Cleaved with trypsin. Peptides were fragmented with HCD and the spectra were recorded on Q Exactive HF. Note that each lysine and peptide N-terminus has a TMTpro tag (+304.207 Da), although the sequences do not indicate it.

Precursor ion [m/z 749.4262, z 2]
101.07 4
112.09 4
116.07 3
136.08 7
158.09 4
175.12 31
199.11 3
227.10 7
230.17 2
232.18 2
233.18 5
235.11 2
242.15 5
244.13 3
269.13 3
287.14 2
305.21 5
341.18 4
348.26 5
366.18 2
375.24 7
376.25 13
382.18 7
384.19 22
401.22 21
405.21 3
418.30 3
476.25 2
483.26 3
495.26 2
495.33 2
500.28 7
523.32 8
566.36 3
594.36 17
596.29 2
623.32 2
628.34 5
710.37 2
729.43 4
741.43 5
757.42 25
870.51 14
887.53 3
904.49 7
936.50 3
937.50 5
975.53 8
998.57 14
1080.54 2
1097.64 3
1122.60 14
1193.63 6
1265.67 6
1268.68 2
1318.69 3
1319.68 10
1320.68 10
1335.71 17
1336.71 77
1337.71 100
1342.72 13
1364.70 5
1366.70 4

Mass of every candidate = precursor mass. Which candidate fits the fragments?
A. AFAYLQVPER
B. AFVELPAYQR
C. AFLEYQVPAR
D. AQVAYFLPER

Answer: A
Tally of matched b and y ions: 15 for A, 5 for B, 5 for C and 5 for D.

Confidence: near certain
Fragment annotation: 101.07 -> imm Q | 112.09 -> imm R-NH3 | 136.08 -> imm Y | 158.09 -> y1-NH3 | 175.12 -> y1 | 199.11 -> int(PE-CO) | 227.10 -> int(PE) | 235.11 -> int(AY) | 242.15 -> int(LQ) | 287.14 -> y2-NH3 | 305.21 -> whole tag | 348.26 -> a1 | 376.25 -> b1 | 382.18 -> int(FAY) | 384.19 -> y3-NH3 | 401.22 -> y3 | 405.21 -> int(YLQ) | 476.25 -> int(AYLQ) | 483.26 -> y4-NH3 | 495.26 -> int(FAYL) | 495.33 -> a2 | 500.28 -> y4 | 523.32 -> b2 | 566.36 -> a3 | 594.36 -> b3 | 628.34 -> y5 | 729.43 -> a4 | 741.43 -> y6 | 757.42 -> b4 | 870.51 -> b5 | 904.49 -> y7 | 975.53 -> y8 | 998.57 -> b6 | 1097.64 -> b7 | 1122.60 -> y9